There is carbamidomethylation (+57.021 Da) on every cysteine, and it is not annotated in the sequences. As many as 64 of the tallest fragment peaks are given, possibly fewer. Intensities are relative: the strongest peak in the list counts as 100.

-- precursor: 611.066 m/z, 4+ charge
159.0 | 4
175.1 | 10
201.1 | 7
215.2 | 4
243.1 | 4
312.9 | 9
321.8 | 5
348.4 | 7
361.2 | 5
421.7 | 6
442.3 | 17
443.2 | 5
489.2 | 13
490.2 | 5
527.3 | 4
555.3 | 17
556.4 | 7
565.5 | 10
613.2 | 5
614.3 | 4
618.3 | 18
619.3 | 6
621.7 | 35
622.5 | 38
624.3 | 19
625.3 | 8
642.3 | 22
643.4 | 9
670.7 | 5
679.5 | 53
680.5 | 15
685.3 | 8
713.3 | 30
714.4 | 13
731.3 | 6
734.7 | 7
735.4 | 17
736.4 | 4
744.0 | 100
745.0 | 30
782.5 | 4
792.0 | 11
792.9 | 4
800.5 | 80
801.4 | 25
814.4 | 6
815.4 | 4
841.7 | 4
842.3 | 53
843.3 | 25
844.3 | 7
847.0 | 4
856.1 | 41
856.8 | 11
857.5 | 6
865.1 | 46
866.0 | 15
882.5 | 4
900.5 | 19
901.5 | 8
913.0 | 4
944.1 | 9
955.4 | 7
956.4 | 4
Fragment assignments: 175.1 y1 +R, 361.2 y3 +AD, 489.2 y4 +Q, 618.3 y5 +E, 731.3 y6 +L, 621.7 y10++, 679.5 y11++ +D, 744.0 y12++ +E, 800.5 y13++ +L, 865.1 y14++ +E, 900.5 y15++ +A, 944.1 y16++ +S, 442.3 b4, 555.3 b5 +L, 642.3 b6 +S, 713.3 b7 +A, 842.3 b8 +E, 856.1 b15++, 847.0 b15-H2O++, 527.3 a5, 685.3 a7, 443.2 b4 isotope, 490.2 y4 isotope, 556.4 b5 isotope, 619.3 y5 isotope, 643.4 b6 isotope, 843.3 b8 isotope
Likeliest peptide: RVGELSAELEDLRNQLEQADR
How sure: very strong
PTMs: none; Calculated mass: 2440.2306 Da; Share of listed intensity explained: 65%; Bond coverage: 13 of 20; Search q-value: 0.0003; Observed mass: 2440.235 Da; Order taken from the database: R1-E4, L12-Q15, A19-D20

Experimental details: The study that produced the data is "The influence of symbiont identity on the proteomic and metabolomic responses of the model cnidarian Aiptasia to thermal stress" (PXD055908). The sample originates from Exaiptasia diaphana. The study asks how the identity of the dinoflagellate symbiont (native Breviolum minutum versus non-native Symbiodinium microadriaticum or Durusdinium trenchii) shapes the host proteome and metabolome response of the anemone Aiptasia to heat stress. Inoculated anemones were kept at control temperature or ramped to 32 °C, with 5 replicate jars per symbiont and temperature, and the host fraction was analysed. The sample: material: host tissue fraction (symbionts removed). Proteolytic enzyme: trypsin. Instrument: Orbitrap Fusion Lumos; fragmentation: HCD. Fragments were measured at unit resolution, so match them within 0.5 m/z.